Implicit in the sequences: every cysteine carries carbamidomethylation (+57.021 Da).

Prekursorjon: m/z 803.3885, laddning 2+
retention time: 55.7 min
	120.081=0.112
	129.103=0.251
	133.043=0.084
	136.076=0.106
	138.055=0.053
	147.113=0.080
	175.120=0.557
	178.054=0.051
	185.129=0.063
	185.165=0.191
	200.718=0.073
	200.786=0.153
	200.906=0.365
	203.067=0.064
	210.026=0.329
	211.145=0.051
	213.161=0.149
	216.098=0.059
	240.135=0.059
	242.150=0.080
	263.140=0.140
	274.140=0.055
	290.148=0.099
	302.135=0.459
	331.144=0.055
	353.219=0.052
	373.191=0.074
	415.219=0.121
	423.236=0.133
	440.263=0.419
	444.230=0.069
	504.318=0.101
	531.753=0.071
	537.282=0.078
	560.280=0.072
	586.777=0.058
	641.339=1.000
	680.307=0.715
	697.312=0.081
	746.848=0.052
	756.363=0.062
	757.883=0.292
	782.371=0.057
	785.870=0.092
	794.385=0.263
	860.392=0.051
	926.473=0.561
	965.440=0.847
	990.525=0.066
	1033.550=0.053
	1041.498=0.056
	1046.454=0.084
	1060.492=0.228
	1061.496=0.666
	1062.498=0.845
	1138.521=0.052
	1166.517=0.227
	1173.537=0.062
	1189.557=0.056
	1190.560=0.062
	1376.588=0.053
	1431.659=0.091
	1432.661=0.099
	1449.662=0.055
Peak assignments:
- 641.339: y6
- 965.440: b9
- 680.307: b6
- 926.473: y9
- 175.120: y1
- 302.135: internal VDS
- 440.263: y4
- 794.385: prec-H2O^2+
- 1166.517: b11
- 185.165: a2
- 213.161: b2
- 423.236: y4-NH3
- 1432.661: b14 13C
- 1431.659: b14
- 1046.454: y10-NH3
- 133.043: C(cam) immonium
- 697.312: y13^2+
- 537.282: y5-NH3
- 373.191: b3
- 444.230: b4
- 203.067: internal DS
- 756.363: y7
- 331.144: internal VCA
- 1376.588: y13-NH3
- 1138.521: a11
- 746.848: y14^2+
Peptide: LVCAVDAVDSNPPAR with a sodium ion in place of a proton (+21.982 Da); the site is not settled
Certainty: 90%
Protein: Sialic acid-binding Ig-like lectin 9 (SIGLEC9, Q9Y336)
Location: 270-284
Organism: Homo sapiens
Measured neutral mass: 1604.762 Da

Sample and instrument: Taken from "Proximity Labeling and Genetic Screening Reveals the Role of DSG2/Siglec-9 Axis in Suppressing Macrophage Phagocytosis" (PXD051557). This one is from Homo sapiens. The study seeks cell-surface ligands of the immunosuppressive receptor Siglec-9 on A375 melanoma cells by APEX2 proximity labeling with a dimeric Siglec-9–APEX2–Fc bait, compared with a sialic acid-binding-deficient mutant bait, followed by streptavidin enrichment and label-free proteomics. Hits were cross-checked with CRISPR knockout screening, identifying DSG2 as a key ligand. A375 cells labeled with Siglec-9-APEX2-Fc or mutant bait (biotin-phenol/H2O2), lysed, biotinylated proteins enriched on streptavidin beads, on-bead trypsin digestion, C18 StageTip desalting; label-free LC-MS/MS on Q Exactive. Sample details: strain: A375 melanoma cell line; material: cells; extract: streptavidin enrichment of biotinylated proteins. Protease for the digest: trypsin. Acquisition details: instrument Q Exactive, fragmentation HCD.